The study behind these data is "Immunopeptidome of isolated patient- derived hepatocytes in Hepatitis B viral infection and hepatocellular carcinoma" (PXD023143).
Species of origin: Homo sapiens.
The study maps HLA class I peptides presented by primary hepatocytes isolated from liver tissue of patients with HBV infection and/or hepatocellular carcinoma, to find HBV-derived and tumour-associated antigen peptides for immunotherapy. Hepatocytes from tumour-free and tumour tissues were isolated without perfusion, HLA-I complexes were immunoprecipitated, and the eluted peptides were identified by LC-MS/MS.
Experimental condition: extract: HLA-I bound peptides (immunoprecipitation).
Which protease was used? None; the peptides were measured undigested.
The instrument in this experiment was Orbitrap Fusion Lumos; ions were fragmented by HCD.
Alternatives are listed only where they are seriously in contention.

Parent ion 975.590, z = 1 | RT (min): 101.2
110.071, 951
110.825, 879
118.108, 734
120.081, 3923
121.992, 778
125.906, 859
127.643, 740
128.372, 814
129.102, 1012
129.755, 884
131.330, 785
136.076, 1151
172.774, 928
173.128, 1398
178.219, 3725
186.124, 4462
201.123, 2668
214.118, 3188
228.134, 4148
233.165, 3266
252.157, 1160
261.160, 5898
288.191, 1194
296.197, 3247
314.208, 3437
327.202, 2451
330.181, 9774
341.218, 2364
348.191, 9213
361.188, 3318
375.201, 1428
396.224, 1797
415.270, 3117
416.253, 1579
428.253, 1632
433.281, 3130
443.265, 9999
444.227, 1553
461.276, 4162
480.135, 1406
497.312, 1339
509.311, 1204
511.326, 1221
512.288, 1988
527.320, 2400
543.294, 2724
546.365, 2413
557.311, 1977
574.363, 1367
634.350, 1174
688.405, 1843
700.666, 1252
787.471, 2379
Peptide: FLSLINVGL
Certainty: high
PTMs: none
Bond coverage: 6 of 8
Protein match: Acidic leucine-rich nuclear phosphoprotein 32 family member B (ANP32B, Q92688)
Residues: 46-54
Precursor neutral mass: 974.583 Da
Explained peaks: 288.191 y3, 261.160 b2, 348.191 b3, 461.276 b4, 574.363 b5, 688.405 b6, 787.471 b7, 443.265 b4-H2O, 233.165 a2, 433.281 a4, 546.365 a5, 296.197 internal LSL-H2O, 314.208 internal LSL, 327.202 internal INV, 341.218 internal LIN, 428.253 internal SLIN, 120.081 imm F